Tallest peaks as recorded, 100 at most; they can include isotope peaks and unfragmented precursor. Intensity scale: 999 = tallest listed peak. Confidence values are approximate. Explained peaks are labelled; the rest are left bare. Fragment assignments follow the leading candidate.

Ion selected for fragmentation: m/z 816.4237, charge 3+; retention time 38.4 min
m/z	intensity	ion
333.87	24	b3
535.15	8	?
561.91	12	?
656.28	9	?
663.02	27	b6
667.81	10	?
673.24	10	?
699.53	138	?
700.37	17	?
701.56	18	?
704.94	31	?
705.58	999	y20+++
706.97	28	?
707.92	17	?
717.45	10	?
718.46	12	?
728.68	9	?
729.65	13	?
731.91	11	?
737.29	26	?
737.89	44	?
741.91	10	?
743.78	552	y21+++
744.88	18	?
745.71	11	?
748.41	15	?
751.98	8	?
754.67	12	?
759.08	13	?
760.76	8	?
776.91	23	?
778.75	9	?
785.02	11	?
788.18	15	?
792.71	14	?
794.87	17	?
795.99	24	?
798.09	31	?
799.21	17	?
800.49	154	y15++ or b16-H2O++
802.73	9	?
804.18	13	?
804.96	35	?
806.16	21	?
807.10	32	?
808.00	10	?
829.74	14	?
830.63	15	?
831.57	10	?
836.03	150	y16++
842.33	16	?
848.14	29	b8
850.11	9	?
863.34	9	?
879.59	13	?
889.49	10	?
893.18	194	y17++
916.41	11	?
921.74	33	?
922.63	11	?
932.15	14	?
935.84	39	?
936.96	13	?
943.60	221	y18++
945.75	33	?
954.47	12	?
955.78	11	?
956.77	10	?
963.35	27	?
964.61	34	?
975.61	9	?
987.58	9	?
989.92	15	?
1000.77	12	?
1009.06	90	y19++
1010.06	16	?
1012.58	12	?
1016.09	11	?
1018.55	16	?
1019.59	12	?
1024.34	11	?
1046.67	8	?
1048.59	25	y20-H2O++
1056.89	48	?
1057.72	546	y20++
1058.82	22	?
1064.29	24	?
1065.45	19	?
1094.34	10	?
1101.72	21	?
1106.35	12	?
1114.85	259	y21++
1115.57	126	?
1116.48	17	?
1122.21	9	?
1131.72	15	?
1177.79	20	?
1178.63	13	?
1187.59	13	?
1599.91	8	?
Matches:
1. AFDPMTNAPSEVSAAQLKELSLK, 99%
PTMs: none
Molecular formula: C107H175N27O36S
Calculated mass: 2446.2414 Da
Bond coverage: 7 of 22
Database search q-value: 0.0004
Protein's organism: Trichococcus patagoniensis
Residues whose order the peaks leave open: A1-F2, P9-K23

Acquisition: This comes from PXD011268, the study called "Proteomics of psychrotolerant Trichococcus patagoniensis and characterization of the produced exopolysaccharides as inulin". Taxon: Trichococcus patagoniensis. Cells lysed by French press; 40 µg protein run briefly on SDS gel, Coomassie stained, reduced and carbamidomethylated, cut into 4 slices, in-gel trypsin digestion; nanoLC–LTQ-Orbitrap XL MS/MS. Conditions of this sample: strain: DSM 18806T; material: cells; treatment: growth at 0 °C; extract: French press lysate, in-gel tryptic digest; fraction: gel slice b. Peptides were generated by digestion with trypsin. Precursors were fragmented using CID. Fragment masses are of low resolution, good to about 0.5 m/z.